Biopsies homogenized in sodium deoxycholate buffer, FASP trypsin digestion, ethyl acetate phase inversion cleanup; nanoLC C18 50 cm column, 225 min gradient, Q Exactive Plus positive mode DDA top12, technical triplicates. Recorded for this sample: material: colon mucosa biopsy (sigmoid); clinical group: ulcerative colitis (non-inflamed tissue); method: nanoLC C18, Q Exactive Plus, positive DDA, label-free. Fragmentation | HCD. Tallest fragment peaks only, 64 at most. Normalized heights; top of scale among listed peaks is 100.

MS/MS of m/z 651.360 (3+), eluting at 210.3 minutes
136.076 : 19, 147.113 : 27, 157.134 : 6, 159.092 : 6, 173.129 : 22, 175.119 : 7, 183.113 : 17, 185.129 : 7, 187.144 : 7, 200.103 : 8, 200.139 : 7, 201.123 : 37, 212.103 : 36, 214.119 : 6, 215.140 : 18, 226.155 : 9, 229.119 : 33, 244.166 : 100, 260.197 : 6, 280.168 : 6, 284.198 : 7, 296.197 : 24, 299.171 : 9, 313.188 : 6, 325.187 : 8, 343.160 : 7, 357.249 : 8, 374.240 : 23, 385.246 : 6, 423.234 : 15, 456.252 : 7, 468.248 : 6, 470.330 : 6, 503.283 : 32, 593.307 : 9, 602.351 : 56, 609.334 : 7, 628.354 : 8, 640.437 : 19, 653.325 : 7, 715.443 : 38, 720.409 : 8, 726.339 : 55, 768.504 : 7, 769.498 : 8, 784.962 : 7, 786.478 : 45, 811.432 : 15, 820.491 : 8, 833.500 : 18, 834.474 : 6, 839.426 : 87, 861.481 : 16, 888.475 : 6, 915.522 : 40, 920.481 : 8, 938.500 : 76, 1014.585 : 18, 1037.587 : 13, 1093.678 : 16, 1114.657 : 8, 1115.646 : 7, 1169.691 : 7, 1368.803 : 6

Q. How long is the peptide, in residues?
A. 18 residues.

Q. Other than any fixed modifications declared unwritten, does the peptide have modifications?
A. No.

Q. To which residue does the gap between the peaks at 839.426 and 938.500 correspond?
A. The gap amounts to 99.074; the matching residue is valine (V) at residue mass 99.068.

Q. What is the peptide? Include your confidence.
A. SVVHSTDLVVEAIVENLK (99%)

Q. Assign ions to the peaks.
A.
- 839.426: b8
- 938.500: b9
- 602.351: y5
- 726.339: b7
- 786.478: y7
- 915.522: y8
- 715.443: y6
- 201.123: DL-28 internal
- 229.119: DL internal
- 503.283: y4
- 147.113: y1
- 374.240: y3
- 1014.585: y9
- 423.234: b4
- 811.432: a8
- 593.307: b6-18
- 920.481: b9-18
- 284.198: AIV internal
- 185.129: AI internal
- 343.160: VEN internal
- 260.197: y2
- 157.134: AI-28 internal

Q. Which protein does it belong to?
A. Hydroxyacyl-coenzyme A dehydrogenase, mitochondrial (HADH, Q16836), residues 108 to 125.

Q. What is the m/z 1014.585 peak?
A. You are looking at y9 at m/z 1014.585, which corresponds to the last 9 residues (VEAIVENLK), charge 1+.